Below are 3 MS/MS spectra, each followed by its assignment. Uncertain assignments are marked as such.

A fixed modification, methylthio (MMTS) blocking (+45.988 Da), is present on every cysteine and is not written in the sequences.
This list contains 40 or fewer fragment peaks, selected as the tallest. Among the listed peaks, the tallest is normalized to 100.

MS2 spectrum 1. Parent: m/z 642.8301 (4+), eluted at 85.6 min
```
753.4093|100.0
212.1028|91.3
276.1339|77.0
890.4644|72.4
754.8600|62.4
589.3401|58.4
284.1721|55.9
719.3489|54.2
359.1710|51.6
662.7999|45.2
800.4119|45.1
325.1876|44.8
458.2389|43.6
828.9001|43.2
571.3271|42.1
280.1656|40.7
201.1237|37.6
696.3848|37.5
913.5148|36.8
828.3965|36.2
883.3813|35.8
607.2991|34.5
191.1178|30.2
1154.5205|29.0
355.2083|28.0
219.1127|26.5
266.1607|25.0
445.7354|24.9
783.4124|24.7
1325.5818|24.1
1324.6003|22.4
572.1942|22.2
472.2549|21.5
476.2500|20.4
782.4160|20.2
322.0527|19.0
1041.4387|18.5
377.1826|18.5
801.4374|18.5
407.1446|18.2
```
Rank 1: FQTVIPNIFAIGDCIHGPMLAHK
P(correct): 0.99
Also possible: none found
Monoisotopic mass: 2567.2851 Da
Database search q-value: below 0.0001
What each peak is:
m/z 753.4093: y7
m/z 212.1028: int(PN)
m/z 276.1339: b2
m/z 890.4644: y8
m/z 754.8600: y14^2
m/z 589.3401: b5
m/z 284.1721: y2
m/z 719.3489: y13^2
m/z 359.1710: b3-H2O
m/z 662.7999: y12^2
m/z 325.1876: int(IPN)
m/z 458.2389: b4-H2O
m/z 828.9001: y15^2 iso1
m/z 571.3271: b5-H2O
m/z 201.1237: int(TV)
m/z 696.3848: y6
m/z 913.5148: b8
m/z 828.3965: y15^2
m/z 191.1178: int(FA-CO)
m/z 355.2083: y3
m/z 219.1127: int(FA)
m/z 266.1607: y2-H2O
m/z 445.7354: y8^2
m/z 783.4124: b7-NH3
m/z 1324.6003: y12
m/z 472.2549: int(PNIF)
m/z 476.2500: b4
m/z 782.4160: b7-H2O
m/z 322.0527: int(GDC)
m/z 377.1826: b3

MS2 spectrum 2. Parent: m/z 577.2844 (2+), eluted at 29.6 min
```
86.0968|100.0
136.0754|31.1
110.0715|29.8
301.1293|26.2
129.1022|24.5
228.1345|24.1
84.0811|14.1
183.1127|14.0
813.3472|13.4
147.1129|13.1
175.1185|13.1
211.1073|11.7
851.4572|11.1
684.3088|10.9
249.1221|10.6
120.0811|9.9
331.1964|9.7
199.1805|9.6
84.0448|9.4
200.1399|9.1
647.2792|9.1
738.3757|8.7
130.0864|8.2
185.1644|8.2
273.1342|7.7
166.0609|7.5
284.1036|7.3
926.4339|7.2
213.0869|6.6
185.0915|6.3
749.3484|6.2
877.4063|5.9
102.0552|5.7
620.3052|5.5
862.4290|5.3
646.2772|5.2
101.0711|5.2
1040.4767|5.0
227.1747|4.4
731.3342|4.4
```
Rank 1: LNLETMM(+15.99)GTK
P(correct): 0.50
Also possible: LNLETM(+15.99)MGTK (confidence 0.45)
The doubt is over which residue is modified.
What each peak is, assuming the first:
m/z 86.0968: imm(L/I)
m/z 129.1022: y1-H2O
m/z 228.1345: b2
m/z 84.0811: imm(K-NH3)
m/z 813.3472: y7
m/z 147.1129: y1
m/z 211.1073: b2-NH3
m/z 684.3088: y6
m/z 84.0448: imm(E-H2O)
m/z 200.1399: a2
m/z 130.0864: y1-NH3
m/z 926.4339: y8
m/z 749.3484: y7-CH4SO
m/z 102.0552: imm(E)
m/z 620.3052: y6-CH4SO
m/z 862.4290: y8-CH4SO
m/z 1040.4767: y9

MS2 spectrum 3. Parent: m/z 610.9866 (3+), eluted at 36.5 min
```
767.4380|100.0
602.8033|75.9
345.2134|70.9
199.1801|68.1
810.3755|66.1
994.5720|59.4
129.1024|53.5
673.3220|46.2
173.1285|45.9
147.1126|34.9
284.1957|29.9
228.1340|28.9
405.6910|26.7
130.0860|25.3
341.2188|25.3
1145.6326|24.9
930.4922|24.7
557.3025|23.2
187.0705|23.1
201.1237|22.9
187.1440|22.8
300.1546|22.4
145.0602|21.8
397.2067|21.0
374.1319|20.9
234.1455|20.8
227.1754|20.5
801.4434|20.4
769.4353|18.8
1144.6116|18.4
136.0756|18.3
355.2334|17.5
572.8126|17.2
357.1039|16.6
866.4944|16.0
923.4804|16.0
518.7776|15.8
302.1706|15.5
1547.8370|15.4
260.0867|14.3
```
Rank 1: SGDNITVTIENVKDPTK
P(correct): 0.99
Also possible: none found
Monoisotopic mass: 1829.9371 Da
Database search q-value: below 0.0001
What each peak is:
m/z 345.2134: y3
m/z 129.1024: y1-H2O
m/z 147.1126: y1
m/z 130.0860: y1-NH3
m/z 930.4922: y8
m/z 145.0602: b2
m/z 374.1319: b4
m/z 801.4434: y7
m/z 1144.6116: y10
m/z 572.8126: y10^2
m/z 357.1039: b4-NH3
m/z 302.1706: int(TVT)
m/z 260.0867: b3
Further peaks fit a co-eluting peptide: EGLIHFEYSK [z=2] - b2 187.0705, y2 234.1455, b3 300.1546, y3 397.2067, y5 673.3220, y6 810.3755

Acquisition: The sample was obtained from Diaphorina citri. Cleaved with trypsin. Spectra from Q Exactive.